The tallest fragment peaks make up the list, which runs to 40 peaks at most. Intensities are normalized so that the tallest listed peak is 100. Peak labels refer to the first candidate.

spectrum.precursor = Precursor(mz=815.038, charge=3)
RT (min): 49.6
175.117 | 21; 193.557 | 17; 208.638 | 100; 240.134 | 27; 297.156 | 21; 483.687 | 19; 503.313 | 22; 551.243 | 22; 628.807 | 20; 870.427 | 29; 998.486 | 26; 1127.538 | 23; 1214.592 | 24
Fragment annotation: 503.313: y4, 870.427: y7, 998.486: y8, 1127.538: y9
Candidate: TPQASTYSYETSEQCYTVEKK (confidence 0.90)
Mods: none; Molecular formula: C105H159N25O40S; Monoisotopic mass: 2442.0897 Da; Cleavages seen: 4 of 20; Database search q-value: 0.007; Precursor neutral mass: 2442.092 Da; Residues whose order the peaks leave open: T1-S12, C15-T17, V18-K21

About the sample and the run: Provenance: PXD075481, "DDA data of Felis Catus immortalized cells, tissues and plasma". Sample from Felis catus. Sample details: material: brain tissue; health: healthy. Digested with trypsin. Spectra were recorded on Q Exactive HF using HCD fragmentation.